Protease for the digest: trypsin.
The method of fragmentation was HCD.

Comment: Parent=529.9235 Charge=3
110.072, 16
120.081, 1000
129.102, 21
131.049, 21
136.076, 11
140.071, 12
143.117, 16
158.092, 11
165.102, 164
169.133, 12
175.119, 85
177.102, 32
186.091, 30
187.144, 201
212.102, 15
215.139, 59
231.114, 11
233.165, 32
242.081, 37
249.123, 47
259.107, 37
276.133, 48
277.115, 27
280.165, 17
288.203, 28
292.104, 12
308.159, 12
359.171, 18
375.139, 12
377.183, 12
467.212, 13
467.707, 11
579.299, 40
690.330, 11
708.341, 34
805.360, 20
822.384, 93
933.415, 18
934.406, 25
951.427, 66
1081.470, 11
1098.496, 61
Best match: FQTLFENEN[-17.0265]GHIR 70%
What each peak is: 175.119 [y1] | 288.203 [y2] | 579.299 [y5] | 708.341 [y6] | 822.384 [y7] | 951.427 [y8] | 1098.496 [y9] | 276.133 [b2] | 377.183 [b3] | 158.092 [y1-NH3] | 690.330 [y6-H2O] | 805.360 [y7-NH3] | 933.415 [y8-H2O] | 934.406 [y8-NH3] | 467.212 [y8-H2O++] | 467.707 [y8-NH3++] | 1081.470 [y9-NH3] | 259.107 [b2-NH3] | 359.171 [b3-H2O] | 187.144 [internal-TL-CO] | 215.139 [internal-TL] | 249.123 [internal-FE-CO] | 277.115 [internal-FE] | 292.104 [internal-N[-17.0265]GH] | 110.072 [imm H] | 120.081 [imm F]